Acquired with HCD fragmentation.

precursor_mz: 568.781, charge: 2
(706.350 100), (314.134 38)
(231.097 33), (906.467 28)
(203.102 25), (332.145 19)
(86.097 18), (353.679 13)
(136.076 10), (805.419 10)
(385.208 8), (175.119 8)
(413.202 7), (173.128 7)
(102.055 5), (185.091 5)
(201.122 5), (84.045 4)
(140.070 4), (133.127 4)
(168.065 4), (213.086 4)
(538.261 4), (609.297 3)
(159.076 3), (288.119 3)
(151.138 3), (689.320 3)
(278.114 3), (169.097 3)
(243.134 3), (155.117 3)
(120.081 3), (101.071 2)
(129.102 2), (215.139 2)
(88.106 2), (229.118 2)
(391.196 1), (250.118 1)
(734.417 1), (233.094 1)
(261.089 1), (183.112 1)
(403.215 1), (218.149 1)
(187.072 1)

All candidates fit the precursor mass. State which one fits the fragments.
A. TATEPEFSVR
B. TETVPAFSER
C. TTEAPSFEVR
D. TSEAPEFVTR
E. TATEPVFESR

Answer: B, TETVPAFSER.

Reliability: almost certain, 99%
Assignments: imm. E-H2O 84.045, imm. E 102.055, imm. F 120.081, PA internal 169.097, TV-CO internal 173.128, y1 175.119, TV-H2O internal 183.112, TV internal 201.122, a2 203.102, b2-H2O 213.086, b2 231.097, b3-H2O 314.134, b3 332.145, y6++ 353.679, y3 391.196, y7++ 403.215, b4-H2O 413.202, y4 538.261, y5 609.297, y6-NH3 689.320, y6 706.350, y7 805.419, y8 906.467